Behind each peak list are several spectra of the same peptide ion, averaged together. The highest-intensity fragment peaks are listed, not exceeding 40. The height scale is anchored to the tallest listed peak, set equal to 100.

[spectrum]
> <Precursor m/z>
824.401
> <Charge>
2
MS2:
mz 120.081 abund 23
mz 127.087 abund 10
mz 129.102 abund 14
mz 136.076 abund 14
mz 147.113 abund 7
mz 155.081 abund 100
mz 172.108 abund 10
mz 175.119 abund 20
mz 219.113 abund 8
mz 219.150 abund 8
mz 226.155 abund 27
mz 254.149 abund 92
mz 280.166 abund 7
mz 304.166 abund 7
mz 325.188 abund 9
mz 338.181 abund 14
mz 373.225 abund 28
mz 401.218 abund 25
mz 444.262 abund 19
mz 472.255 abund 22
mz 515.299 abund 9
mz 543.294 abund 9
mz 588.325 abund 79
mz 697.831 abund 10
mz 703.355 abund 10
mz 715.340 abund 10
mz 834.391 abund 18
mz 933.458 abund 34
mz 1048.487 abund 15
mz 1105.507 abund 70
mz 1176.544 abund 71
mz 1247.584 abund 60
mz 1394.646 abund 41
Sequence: PGVFAAGDVMDHIYR (prob. 99%)
Mods: none | Molecular formula: C74H110N20O21S | Monoisotopic mass: 1646.7875 Da | Matched intensity: 94% | Bonds covered: 12 of 14 | From protein: Thioredoxin reductase (trxB, P0A9P4) | Residues: 280-294 | Species: Escherichia coli | Stretches of unproven order: P1-G2, H12-I13
What each peak is: 120.081 = immonium F | 127.087 = a2 | 136.076 = immonium Y | 155.081 = b2 | 175.119 = y1 | 219.113 = internal FA | 226.155 = a3 | 254.149 = b3 | 304.166 = internal GVF | 338.181 = y2 | 373.225 = a4 | 401.218 = b4 | 444.262 = a5 | 472.255 = b5 | 515.299 = a6 | 543.294 = b6 | 588.325 = y4 | 697.831 = y12^2 | 703.355 = y5 | 715.340 = b8 | 834.391 = y6 | 933.458 = y7 | 1048.487 = y8 | 1105.507 = y9 | 1176.544 = y10 | 1247.584 = y11 | 1394.646 = y12

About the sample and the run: This sample is of Escherichia coli origin. Note that fragmentation was by HCD.